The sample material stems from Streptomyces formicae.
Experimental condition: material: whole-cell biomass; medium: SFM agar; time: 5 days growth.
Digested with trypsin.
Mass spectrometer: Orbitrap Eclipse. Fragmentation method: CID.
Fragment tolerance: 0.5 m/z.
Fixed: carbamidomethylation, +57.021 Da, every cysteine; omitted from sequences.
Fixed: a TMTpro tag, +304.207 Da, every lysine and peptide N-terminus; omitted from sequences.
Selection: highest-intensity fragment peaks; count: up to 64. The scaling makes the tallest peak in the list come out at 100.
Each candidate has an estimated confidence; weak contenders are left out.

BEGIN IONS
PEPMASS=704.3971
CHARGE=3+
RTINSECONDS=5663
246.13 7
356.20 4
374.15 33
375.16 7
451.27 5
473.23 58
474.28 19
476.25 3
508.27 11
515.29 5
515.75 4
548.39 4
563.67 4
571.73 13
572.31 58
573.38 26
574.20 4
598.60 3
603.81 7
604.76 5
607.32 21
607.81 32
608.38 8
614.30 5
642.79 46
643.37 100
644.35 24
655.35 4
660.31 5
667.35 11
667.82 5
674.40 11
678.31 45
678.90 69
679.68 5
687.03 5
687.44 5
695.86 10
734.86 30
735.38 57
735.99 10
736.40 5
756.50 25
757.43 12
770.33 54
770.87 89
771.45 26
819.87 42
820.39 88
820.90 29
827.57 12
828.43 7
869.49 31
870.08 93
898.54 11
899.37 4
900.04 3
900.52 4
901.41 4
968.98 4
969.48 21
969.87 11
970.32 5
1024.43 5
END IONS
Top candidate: GNPTPEELAAALAVVQAR
Probability correct: 0.99
Modified residues: only the fixed ones
Share of listed intensity explained: 58%
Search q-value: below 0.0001
Order not fixed by the main ion series: G1-N2, P3-T4, P5-L8
Identified fragments: 643.37 y6 | 770.87 b13++ | 820.39 b14++ | 473.23 y4 | 572.31 y5 | 735.38 b12++ | 642.79 b10++ | 678.31 b11++ | 374.15 y3 | 607.81 b9++ | 869.49 b15++ | 756.50 y7 | 644.35 y6 13C | 474.28 y4 13C | 571.73 b8++ | 757.43 y7 13C | 827.57 y8 | 674.40 b4 | 898.54 y9 | 375.16 y3 13C | 246.13 y2 | 828.43 y8 13C | 968.98 b17++ | 899.37 y9 13C | 356.20 y3-H2O | 476.25 b2